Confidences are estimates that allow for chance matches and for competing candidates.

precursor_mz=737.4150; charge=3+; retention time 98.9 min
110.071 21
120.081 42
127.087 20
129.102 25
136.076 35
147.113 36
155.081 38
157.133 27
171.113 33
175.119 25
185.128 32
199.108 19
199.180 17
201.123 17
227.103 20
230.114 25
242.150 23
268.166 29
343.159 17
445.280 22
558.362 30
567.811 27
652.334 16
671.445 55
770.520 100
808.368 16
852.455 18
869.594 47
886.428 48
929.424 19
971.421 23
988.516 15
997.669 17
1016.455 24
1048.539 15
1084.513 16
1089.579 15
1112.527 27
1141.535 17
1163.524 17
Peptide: LGAASLGSNDPETQVVLINAIK [90%]
Mass error: +12.5 ppm
Bond coverage: 10 of 21
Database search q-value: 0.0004
Observed mass: 2209.223 Da
Residues whose order the peaks leave open: L1-G2, A4-D10, P11-E12, T13-Q14, N19-I21
Peaks accounted for: y7 (770.52) | y6 (671.45) | b10 (886.43) | y8 (869.59) | y1 (147.11) | b2 (171.11) | y5 (558.36) | b12 (1112.53) | y1-H2O (129.10) | int. AAS (230.11) | b3 (242.15) | y4 (445.28)

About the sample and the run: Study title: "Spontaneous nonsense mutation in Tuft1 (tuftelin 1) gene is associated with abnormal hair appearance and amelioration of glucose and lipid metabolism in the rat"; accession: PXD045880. Source organism: Rattus norvegicus. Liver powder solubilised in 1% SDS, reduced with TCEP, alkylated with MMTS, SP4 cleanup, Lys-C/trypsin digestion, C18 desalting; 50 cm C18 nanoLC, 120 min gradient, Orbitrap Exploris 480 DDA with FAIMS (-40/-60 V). Protease for the digest: trypsin. Measured on Orbitrap Exploris 480 (HCD).